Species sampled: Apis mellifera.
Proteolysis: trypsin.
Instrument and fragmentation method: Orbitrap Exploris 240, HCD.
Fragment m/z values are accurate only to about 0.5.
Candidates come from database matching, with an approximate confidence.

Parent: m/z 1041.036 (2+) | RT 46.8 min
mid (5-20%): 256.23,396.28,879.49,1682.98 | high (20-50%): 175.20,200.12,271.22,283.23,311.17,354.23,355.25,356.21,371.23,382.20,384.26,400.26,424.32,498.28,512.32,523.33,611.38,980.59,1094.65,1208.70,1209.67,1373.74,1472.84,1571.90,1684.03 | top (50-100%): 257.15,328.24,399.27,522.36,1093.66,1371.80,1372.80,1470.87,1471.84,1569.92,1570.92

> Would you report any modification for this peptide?
None.

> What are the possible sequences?
GAQAAIVVYDITNQDTFVR
Confidence: 0.99

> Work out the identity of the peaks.
y1	175.20
y2-H2O	256.23
b3	257.15
b4-NH3	311.17
b4	328.24
a5	371.23
b5-NH3	382.20
b5	399.27
b5+i	400.26
b6	512.32
y4	522.36
y4+i	523.33
b7	611.38
y7	879.49
y8	980.59
y9	1093.66
y9+i	1094.65
y10	1208.70
y10+i	1209.67
y11	1371.80
y11+i	1372.80
y12	1470.87
y12+i	1471.84
y13	1569.92
y13+i	1570.92
y14	1682.98

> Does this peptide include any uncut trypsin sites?
Missed sites: 0.

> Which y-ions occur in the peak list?
y1, y4, y7, y8, y9, y10, y11, y12, y13 and y14.

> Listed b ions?
b3, b4, b5, b6 and b7.

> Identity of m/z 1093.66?
The peak at m/z 1093.66 is the ion y9, which here means the last 9 residues (ITNQDTFVR), charge 1+.